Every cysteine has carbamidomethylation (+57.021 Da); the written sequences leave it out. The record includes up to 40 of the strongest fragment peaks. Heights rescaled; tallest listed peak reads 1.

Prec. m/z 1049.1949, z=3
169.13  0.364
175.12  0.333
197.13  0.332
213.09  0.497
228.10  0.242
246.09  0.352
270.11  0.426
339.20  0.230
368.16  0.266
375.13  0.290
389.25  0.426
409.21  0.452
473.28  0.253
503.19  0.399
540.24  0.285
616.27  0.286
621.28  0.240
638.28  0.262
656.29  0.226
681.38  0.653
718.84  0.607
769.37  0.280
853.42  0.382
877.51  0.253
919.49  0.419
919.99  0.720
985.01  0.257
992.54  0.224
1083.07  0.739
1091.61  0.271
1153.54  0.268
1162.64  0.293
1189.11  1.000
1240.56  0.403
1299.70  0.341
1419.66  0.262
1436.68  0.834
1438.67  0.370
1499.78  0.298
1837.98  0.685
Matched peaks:
169.13: int. PV-28
175.12: y1
197.13: int. PV
213.09: int. PD
270.11: int. DGP
339.20: int. PLQ
389.25: y3
409.21: int. PDPV
540.24: int. PDPVM
638.28: b7-18
656.29: b7
769.37: b8
877.51: y7
919.49: y16^2
919.99: y16^2 13C
985.01: y17^2
992.54: y8
1083.07: y19^2
1091.61: y9
1162.64: y10
1189.11: y21^2
1299.70: y11
1499.78: y13
1837.98: y16
Best match: TGLDGPDLPDPVMPLQEAHAVDFIIDTLR (90%)
Formula: C140H221N35O45S
Calculated mass: 3144.5802 Da
Precursor mass error: -5.5 ppm
Explained intensity: 61%
Cleavages seen: 13 of 28
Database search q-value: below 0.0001
Protein: Inosine-uridine preferring nucleoside hydrolase (iunH, Q5LQL8)
Organism: Ruegeria pomeroyi

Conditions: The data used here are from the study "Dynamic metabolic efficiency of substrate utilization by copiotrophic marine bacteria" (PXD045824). The study covers Alteromonas macleodii and Ruegeria pomeroyi DSS-3. Sample details: strain: DSS-3; material: cells; medium: glucose + acetate. Digestion protease: trypsin. Analysis was carried out on Orbitrap Fusion.